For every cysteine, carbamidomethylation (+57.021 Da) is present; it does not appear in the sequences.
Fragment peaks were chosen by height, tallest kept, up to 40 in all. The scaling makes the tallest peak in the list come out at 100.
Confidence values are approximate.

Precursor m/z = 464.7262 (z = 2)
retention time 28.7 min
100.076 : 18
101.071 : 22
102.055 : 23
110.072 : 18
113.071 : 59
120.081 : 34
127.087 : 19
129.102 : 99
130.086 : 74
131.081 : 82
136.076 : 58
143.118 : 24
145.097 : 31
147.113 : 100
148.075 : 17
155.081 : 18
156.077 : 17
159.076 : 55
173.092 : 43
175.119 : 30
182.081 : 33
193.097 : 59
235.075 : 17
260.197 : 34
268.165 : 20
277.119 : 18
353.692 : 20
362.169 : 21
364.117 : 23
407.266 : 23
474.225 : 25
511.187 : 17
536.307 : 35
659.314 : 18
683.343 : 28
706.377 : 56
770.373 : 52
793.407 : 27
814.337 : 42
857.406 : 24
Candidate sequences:
* ASSM[+15.9949]EFIK (very high)
Calculated mass: 927.4372 Da
Error: +0.7 ppm
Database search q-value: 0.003
From protein: Photosystem II reaction center Psb28 protein (D9Q98_005974, A0A9D4Z138)
Location: 36-43
Neutral mass: 927.438 Da
Peptide ends: one end was not made by the enzyme
Order not fixed by the main ion series: none
Explained peaks: imm E = 102.055; imm F = 120.081; y1-H2O = 129.102; y1-NH3 = 130.086; a2 = 131.081; y1 = 147.113; b2 = 159.076; y2 = 260.197; internal-SM[+15.9949]E = 364.117; y3 = 407.266; internal-SM[+15.9949]EF = 511.187; y4 = 536.307; y5 = 683.343; y6-CH4SO = 706.377; y6 = 770.373; y7-CH4SO = 793.407; y7 = 857.406

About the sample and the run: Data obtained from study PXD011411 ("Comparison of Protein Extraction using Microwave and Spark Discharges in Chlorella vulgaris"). The sample was prepared from Chlorella vulgaris. The sample: material: whole cells; treatment: spark discharge; extract: pellet; time: directly processed. Proteins were subjected to digestion with trypsin. Mass spectrometer Q Exactive, fragmentation HCD.